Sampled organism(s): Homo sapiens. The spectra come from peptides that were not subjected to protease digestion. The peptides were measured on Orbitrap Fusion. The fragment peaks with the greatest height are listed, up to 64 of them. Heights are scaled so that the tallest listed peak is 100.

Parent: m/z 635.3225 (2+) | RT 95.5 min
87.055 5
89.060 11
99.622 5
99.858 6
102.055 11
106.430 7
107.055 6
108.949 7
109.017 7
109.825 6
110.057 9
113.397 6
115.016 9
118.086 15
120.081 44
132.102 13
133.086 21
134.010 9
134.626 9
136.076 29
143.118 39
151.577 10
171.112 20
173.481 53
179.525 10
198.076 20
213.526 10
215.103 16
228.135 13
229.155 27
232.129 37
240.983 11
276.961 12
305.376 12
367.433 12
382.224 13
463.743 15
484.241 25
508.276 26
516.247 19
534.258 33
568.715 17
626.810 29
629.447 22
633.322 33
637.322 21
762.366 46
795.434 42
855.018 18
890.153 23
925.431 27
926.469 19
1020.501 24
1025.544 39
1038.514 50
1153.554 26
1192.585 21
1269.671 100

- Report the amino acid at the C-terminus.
  Residue: valine (V).

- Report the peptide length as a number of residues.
  Residue count: 11.

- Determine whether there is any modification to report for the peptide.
  No reportable modification.

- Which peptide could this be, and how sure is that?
  AVFSEVEYLNV
How sure: 99%
Next best: none

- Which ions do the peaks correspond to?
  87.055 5 imm. N
89.060 11 none
99.622 5 none
99.858 6 none
102.055 11 imm. E
106.430 7 none
107.055 6 none
108.949 7 none
109.017 7 none
109.825 6 none
110.057 9 none
113.397 6 none
115.016 9 none
118.086 15 y1
120.081 44 imm. F
132.102 13 none
133.086 21 none
134.010 9 none
134.626 9 none
136.076 29 imm. Y
143.118 39 a2
151.577 10 none
171.112 20 b2
173.481 53 none
179.525 10 none
198.076 20 none
213.526 10 none
215.103 16 y2-NH3
228.135 13 internal-LN
229.155 27 none
232.129 37 y2
240.983 11 none
276.961 12 none
305.376 12 none
367.433 12 none
382.224 13 none
463.743 15 none
484.241 25 none
508.276 26 y4
516.247 19 b5-H2O
534.258 33 b5
568.715 17 none
626.810 29 precursor-NH3^2+
629.447 22 none
633.322 33 b6
637.322 21 y5
762.366 46 b7
795.434 42 none
855.018 18 none
890.153 23 none
925.431 27 b8
926.469 19 none
1020.501 24 b9-H2O
1025.544 39 none
1038.514 50 b9
1153.554 26 none
1192.585 21 none
1269.671 100 none

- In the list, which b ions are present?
  b2, b5, b6, b7, b8 and b9.

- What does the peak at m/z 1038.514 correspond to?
  The identity of the m/z 1038.514 peak is b9: the first 9 residues (AVFSEVEYL), charge 1+.